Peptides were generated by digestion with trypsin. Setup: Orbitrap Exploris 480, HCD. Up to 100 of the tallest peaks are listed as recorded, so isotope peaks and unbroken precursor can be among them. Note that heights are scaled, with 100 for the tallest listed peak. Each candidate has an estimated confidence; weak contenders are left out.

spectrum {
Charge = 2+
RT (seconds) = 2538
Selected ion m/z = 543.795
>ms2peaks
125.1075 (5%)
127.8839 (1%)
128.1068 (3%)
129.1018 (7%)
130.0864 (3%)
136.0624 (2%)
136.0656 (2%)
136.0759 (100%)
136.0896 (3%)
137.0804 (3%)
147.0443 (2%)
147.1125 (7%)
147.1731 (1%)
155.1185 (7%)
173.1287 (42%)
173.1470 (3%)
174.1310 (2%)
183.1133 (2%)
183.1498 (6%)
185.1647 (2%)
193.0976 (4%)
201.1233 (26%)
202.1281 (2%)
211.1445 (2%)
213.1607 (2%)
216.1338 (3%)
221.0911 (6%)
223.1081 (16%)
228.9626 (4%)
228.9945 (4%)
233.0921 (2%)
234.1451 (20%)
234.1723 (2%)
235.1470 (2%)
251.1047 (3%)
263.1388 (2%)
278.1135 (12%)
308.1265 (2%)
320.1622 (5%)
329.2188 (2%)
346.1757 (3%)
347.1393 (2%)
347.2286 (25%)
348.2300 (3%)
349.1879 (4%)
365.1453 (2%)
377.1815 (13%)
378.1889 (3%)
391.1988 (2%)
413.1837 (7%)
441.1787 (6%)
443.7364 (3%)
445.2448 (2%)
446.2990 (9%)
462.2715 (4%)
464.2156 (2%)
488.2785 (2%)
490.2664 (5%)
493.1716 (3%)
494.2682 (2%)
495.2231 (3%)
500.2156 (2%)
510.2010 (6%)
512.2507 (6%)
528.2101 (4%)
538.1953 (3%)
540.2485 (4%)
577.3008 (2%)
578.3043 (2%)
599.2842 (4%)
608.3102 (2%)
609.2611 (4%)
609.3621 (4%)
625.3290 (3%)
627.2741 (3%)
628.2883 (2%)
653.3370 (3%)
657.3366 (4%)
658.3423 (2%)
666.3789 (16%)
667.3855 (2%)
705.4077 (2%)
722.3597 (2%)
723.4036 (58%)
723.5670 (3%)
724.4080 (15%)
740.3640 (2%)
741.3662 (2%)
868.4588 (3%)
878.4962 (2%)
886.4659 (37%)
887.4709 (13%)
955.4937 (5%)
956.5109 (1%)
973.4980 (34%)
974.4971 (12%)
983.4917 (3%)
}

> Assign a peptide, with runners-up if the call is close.
LSYGGYVLSK
Confidence: 99%
Also possible: -

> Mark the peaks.
136.0759 immonium Y, 723.4036 y7+, 173.1287 a2+, 886.4659 y8+, 973.4980 y9+, 201.1233 b2+, 347.2286 y3+, 234.1451 y2+, 666.3789 y6+, 223.1081 internal SY-CO, 724.4080 y7+ M+1, 377.1815 internal GGYV, 887.4709 y8+ M+1, 278.1135 internal YGG, 974.4971 y9+ M+1, 446.2990 y4+, 147.1125 y1+, 129.1018 y1-H2O+, 441.1787 internal YGGY, 221.0911 internal YG, 955.4937 y9-H2O+, 320.1622 internal GYV, 193.0976 internal YG-CO, 609.3621 y5+, 130.0864 y1-NH3+, 443.7364 y8++, 137.0804 immonium Y M+1, 346.1757 b3-H2O+, 216.1338 y2-H2O+, 251.1047 internal SY, 868.4588 y8-H2O+, 348.2300 y3+ M+1, 329.2188 y3-H2O+, 740.3640 b7+, 667.3855 y6+ M+1, 174.1310 a2+ M+1, 183.1133 b2-H2O+, 308.1265 internal SYG, 263.1388 internal YV, 185.1647 internal VL-CO, 741.3662 b7+ M+1, 213.1607 internal VL, 235.1470 y2+ M+1, 202.1281 b2+ M+1, 233.0921 internal SY-H2O, 365.1453 internal SYGG